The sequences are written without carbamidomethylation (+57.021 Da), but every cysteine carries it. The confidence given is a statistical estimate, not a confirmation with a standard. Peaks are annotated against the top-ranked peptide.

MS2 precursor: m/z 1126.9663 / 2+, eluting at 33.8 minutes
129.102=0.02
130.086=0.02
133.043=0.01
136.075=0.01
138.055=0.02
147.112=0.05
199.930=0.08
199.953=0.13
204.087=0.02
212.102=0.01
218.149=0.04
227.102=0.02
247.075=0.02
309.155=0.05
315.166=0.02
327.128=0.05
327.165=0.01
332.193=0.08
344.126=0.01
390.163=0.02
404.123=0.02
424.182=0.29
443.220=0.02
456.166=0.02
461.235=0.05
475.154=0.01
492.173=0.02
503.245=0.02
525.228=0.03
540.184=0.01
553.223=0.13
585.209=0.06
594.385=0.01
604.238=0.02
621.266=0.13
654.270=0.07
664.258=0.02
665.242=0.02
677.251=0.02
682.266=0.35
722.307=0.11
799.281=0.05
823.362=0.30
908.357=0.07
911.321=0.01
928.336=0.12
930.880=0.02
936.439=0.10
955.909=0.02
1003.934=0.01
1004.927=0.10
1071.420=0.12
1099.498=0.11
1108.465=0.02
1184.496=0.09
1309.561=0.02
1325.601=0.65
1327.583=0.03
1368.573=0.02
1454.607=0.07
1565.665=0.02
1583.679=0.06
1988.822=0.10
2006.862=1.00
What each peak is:
- 147.112: y1
- 218.149: y2
- 332.193: y3
- 461.235: y4
- 621.266: y5
- 722.307: y6
- 823.362: y7
- 936.439: y8
- 1099.498: y9
- 1325.601: y11
- 1583.679: y13
- 2006.862: y17
- 1003.934: y17^2
- 247.075: b2
- 344.126: b3
- 799.281: b7
- 928.336: b8
- 129.102: y1-H2O
- 130.086: y1-NH3
- 315.166: y3-NH3
- 443.220: y4-H2O
- 604.238: y5-NH3
- 1565.665: y13-H2O
- 1988.822: y17-H2O
- 212.102: int PN
- 227.102: int EP
- 309.155: int PPN
- 327.128: int PND
- 390.163: int PEY
- 404.123: int CEN
- 424.182: int DPPN
- 492.173: int TTCE
- 503.245: int PEYI
- 553.223: int PPNDE
- 682.266: int PPNDEE
- 133.043: C(cam) immonium
- 136.075: Y immonium
Proposed peptide: MDPPNDEEPEYITTCENAK (very high)
Mods: only the fixed ones | Elemental formula: C93H141N23O38S2 | Calculated monoisotopic mass: 2251.9249 Da | Error: -3.1 ppm | Share of listed intensity explained: 79% | Protein match: aralkylamine N-acetyltransferase (LOC409361, A0A7M7MPN3) | Taxon: Apis mellifera | Observed mass: 2251.918 Da

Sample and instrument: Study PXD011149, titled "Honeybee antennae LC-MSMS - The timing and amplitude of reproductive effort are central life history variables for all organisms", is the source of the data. Species: Apis mellifera. Cleaved with trypsin. Acquired on Q Exactive.